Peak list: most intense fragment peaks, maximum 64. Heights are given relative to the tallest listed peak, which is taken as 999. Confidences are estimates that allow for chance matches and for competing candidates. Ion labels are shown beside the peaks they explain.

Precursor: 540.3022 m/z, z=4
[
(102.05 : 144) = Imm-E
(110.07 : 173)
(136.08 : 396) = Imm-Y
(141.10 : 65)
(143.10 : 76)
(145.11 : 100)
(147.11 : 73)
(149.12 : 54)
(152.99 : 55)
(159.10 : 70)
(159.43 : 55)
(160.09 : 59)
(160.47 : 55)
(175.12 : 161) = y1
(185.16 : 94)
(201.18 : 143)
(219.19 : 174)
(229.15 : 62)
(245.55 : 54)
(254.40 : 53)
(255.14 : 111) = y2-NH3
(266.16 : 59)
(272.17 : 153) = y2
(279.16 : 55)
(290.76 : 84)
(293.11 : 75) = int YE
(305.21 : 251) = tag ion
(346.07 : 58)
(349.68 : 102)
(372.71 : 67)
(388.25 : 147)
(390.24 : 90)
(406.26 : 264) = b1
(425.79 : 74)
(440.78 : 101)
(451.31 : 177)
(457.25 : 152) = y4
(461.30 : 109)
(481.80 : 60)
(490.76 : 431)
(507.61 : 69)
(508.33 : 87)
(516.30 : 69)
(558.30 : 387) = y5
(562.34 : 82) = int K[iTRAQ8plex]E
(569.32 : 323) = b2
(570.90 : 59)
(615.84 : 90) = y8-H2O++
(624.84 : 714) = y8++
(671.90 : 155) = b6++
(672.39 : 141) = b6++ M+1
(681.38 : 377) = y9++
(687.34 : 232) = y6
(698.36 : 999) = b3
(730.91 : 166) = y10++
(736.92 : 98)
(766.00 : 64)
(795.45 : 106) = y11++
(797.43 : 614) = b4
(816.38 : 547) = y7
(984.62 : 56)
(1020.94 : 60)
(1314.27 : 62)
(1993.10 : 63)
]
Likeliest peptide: [iTRAQ8plex]-TYEVLK[iTRAQ8plex]EETANPR [secure, 99%]
PTMs: an iTRAQ 8-plex tag on the N-terminus and an iTRAQ 8-plex tag on K6; Monoisotopic mass: 2157.1891 Da; Error: -4.4 ppm; Intensity explained: 64%; Backbone bonds with an ion: 11 of 12; Measured neutral mass: 2157.180 Da; Residues the ladder does not order: A10-N11

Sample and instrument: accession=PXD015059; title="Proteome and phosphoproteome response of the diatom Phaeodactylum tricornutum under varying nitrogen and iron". Sample species: Phaeodactylum tricornutum. Recorded for this sample: material: cells; fraction: fraction 2. The spectra were recorded on LTQ Orbitrap Velos.